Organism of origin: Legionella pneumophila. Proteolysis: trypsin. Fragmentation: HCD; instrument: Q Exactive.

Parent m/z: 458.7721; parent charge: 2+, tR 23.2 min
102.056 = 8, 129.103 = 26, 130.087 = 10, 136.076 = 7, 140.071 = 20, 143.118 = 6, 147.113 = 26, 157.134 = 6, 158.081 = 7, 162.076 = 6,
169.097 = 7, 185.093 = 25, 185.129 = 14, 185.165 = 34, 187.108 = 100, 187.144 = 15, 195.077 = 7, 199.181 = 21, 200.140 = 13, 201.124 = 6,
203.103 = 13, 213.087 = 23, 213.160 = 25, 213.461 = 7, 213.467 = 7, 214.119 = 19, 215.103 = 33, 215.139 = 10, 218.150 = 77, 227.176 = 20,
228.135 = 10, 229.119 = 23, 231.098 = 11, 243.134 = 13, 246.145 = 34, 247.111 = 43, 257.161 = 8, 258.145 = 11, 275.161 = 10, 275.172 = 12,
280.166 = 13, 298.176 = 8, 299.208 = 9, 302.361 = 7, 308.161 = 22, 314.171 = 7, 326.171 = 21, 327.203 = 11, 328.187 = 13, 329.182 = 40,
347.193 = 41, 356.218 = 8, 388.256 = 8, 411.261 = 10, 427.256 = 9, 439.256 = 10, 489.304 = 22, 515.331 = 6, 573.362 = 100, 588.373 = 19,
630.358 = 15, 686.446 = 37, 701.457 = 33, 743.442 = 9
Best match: ETILLEAK [0.99]
PTMs: none
Elemental formula: C41H73N9O14
Error: +2.1 ppm
Matched intensity: 39%
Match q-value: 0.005
Precursor neutral mass: 915.530 Da
Fragment assignments: 147.113 y1+ +K, 218.150 y2+ +A, 347.193 y3+ +E, 573.362 y5+ +LL, 686.446 y6+ +I, 231.098 b2+ +ET, 129.103 y1-H2O+, 130.087 y1-NH3+, 200.140 y2-H2O+, 201.124 y2-NH3+, 329.182 y3-H2O+, 213.087 b2-H2O+, 326.171 b3-H2O+, 439.256 b4-H2O+, 102.056 a1+, 203.103 a2+, 314.171 LEA internal, 356.218 LLE internal, 427.256 LLEA internal